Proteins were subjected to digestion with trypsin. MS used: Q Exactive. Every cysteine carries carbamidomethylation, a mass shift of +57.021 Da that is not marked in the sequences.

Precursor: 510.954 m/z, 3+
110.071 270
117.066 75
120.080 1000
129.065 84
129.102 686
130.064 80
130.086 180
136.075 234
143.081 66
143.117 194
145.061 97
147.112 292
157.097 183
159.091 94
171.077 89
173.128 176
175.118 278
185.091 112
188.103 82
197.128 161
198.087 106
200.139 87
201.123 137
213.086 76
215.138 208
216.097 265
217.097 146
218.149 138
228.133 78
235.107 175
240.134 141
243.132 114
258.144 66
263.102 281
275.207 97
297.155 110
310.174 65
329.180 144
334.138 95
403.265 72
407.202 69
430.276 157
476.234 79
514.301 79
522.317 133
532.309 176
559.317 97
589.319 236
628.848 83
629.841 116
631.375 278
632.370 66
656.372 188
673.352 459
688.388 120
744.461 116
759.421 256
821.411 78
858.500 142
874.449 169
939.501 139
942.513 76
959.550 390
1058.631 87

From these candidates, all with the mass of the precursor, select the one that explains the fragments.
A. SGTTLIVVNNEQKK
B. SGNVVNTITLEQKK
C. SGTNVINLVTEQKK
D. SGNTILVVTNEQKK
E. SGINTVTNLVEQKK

E fits best. Matching b and y ions: 5 for A, 5 for B, 6 for C, 6 for D and 11 for E.

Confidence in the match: 0.99
Peak identities: {"a2": 117.066, "y1-H2O": 129.102, "y1-NH3": 130.086, "b2": 145.061, "y1": 147.112, "b3-H2O": 240.134, "b3": 258.144, "y2": 275.207, "int(INT)": 329.180, "y3": 403.265, "y4-H2O": 514.301, "y4": 532.309, "y11-NH3²⁺": 628.848, "y5": 631.375, "b7": 673.352, "y6": 744.461, "y7": 858.500, "y8": 959.550}